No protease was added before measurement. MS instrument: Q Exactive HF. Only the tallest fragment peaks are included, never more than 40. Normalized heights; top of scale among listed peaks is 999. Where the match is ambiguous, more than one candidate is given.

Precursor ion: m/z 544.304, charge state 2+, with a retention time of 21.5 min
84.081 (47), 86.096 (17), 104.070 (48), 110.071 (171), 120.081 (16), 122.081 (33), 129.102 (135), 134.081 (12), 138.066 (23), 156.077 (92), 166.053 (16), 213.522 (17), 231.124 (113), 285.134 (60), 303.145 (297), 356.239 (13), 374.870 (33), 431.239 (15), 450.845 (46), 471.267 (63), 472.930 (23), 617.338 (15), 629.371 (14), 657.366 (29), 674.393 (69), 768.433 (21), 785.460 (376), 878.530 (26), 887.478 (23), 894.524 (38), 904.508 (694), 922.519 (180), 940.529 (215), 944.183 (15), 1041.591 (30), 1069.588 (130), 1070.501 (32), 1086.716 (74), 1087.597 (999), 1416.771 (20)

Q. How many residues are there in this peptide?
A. Length: 9 residues.

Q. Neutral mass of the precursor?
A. Multiplying (m/z − 1.00728) by 2 gives a neutral mass of 1086.593 Da.

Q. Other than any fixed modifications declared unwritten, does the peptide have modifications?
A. Modifications to report: none.

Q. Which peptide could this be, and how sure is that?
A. {"RAKDSVKHF": "99%"}

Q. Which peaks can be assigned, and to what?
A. 1087.60: parent | 904.51: b8-H2O | 785.46: b7 | 303.15: y2 | 922.52: b8 | 110.07: imm H | 471.27: b4 | 285.13: y2-H2O | 84.08: imm K-NH3 | 894.52: a8 | 657.37: b6 | 768.43: b7-NH3 | 120.08: imm F | 431.24: y3 | 617.34: y5 | 629.37: a6 | 356.24: b3

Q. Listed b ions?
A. b3, b4, b6, b7 and b8.

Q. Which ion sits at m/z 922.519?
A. It is b8 at m/z 922.519: the first 8 residues (RAKDSVKH), charge 1+.